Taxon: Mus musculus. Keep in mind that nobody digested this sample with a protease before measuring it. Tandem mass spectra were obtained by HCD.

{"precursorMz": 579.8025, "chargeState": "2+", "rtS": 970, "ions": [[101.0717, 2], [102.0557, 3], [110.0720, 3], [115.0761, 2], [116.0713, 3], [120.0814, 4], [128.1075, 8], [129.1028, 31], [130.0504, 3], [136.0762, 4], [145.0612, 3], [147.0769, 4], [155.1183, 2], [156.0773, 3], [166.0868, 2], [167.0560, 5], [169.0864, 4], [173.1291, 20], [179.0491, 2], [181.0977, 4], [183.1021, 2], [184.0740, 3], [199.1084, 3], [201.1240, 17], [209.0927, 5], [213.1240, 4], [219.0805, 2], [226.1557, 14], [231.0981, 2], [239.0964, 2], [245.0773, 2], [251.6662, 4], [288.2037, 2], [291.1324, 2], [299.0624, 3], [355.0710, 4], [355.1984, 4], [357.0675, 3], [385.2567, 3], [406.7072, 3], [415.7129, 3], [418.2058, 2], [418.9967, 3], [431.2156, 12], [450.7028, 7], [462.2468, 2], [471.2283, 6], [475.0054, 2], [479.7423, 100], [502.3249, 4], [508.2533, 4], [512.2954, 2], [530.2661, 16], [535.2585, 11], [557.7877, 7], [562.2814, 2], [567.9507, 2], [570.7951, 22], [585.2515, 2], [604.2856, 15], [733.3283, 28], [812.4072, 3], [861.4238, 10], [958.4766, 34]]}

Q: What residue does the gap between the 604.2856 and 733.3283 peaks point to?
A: The step is 129.0427; glutamate (E) has residue mass 129.0426 and matches it.

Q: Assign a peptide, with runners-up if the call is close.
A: VTPKEWRDQ
Posterior probability: 0.99

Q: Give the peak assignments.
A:
y1 +Q	147.0769
y3 +RD	418.2058
y4 +W	604.2856
y5 +E	733.3283
y6 +K	861.4238
y6++	431.2156
y7 +P	958.4766
y7++	479.7423
y8++ +T	530.2661
b2 +VT	201.1240
y1-NH3	130.0504
y2-NH3	245.0773
y7-NH3++	471.2283
a2	173.1291
p-H2O++	570.7951
TP-H2O internal	181.0977
TP internal	199.1084
PK internal	226.1557
PKE internal	355.1984
PKEWRD internal	812.4072
immonium Q	101.0717
immonium E	102.0557

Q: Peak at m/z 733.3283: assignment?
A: At m/z 733.3283: y5, corresponding to the last 5 residues (EWRDQ), charge 1+.

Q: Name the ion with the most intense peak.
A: m/z 479.7423 is labelled y7++, which refers to the last 7 residues (PKEWRDQ), charge 2+.